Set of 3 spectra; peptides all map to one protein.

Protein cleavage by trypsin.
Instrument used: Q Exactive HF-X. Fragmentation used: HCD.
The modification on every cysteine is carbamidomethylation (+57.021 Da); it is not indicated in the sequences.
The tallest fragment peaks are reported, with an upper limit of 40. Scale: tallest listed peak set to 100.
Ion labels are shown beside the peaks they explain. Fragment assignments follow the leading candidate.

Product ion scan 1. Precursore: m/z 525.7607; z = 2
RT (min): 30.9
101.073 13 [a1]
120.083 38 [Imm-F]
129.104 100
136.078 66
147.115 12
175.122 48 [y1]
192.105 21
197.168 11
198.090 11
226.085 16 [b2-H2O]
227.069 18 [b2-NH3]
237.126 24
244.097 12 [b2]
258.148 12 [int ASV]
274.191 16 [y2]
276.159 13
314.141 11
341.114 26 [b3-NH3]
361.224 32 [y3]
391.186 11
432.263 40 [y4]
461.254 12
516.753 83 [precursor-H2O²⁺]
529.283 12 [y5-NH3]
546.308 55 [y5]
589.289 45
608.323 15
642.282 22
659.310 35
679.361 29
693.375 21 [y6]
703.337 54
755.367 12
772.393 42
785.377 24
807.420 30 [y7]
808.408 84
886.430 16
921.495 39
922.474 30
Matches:
* QDNFNASVR	0.99
Probably co-isolated: KTEEGNLVNPTDEK, charge 3, m/z 525.27; its peaks: y1 = 147.115, y2 = 276.159, y3 = 391.186, y5 = 589.289, b6 = 659.310, y6 = 703.337, b7 = 772.393

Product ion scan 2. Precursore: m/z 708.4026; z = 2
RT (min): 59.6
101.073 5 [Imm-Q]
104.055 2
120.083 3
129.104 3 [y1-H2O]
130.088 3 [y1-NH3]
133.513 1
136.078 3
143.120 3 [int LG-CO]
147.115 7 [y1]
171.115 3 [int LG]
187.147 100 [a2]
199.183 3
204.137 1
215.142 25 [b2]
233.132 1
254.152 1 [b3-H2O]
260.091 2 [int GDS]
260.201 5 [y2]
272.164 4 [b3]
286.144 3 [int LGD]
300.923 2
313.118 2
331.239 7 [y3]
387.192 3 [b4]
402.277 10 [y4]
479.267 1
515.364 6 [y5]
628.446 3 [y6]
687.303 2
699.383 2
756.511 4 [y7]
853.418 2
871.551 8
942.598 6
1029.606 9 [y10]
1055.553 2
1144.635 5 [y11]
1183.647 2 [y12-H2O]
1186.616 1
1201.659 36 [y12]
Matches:
* TLGDSADQLLAALK	0.99

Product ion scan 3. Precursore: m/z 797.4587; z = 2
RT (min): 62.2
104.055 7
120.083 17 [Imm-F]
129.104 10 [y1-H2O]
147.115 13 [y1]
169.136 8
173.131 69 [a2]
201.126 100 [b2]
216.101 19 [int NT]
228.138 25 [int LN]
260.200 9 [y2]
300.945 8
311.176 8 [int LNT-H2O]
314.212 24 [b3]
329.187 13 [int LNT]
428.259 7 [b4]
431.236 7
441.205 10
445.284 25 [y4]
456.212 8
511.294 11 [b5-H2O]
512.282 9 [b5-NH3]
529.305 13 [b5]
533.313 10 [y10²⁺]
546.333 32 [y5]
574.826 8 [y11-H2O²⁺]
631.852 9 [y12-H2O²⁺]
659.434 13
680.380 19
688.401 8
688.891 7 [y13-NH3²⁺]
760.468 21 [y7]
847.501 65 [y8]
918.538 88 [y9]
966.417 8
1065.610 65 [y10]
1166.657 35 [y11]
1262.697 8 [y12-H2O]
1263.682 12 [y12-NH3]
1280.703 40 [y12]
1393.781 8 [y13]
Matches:
* SLLNTFASTLTGQIK	0.99

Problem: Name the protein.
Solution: Oligopeptidase F (pepF, A0A1D2KUE0, Brochothrix thermosphacta).

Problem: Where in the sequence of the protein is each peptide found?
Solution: TLGDSADQLLAALK (49-62), SLLNTFASTLTGQIK (227-241), QDNFNASVR (242-250).

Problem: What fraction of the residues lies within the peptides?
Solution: The sequence coverage is 38 of 602 residues, equal to 6%.